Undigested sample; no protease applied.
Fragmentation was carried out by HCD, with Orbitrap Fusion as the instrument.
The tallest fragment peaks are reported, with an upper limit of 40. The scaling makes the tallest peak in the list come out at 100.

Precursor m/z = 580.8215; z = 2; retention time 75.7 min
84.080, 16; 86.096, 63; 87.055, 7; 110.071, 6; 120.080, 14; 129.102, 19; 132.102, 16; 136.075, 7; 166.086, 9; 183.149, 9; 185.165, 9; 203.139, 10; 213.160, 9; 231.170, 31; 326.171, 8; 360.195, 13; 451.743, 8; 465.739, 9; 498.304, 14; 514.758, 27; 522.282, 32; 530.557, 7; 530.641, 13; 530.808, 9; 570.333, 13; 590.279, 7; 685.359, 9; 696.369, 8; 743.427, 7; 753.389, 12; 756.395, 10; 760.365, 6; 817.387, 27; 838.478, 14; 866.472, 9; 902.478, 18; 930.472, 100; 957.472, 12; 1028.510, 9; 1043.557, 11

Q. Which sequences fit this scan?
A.
#1 RLLDM(ox)DGIIV, 0.99

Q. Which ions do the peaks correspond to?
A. 231.170 [y2]; 498.304 [b4]; 760.365 [b6]; 817.387 [b7]; 930.472 [b8]; 465.739 [b8(2+)]; 1043.557 [b9]; 522.282 [b9(2+)]; 213.160 [y2-18]; 696.369 [b6-64]; 753.389 [b7-64]; 866.472 [b8-64]; 902.478 [a8]; 86.096 [immonium L/I]

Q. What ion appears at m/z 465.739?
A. m/z 465.739 is b8(2+): the first 8 residues (RLLDMDGI), charge 2+.

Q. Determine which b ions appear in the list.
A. b4, b6, b7, b8 and b9.

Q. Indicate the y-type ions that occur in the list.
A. y2.

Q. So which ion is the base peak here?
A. The peak at m/z 930.472 is b8: the first 8 residues (RLLDMDGI), charge 1+.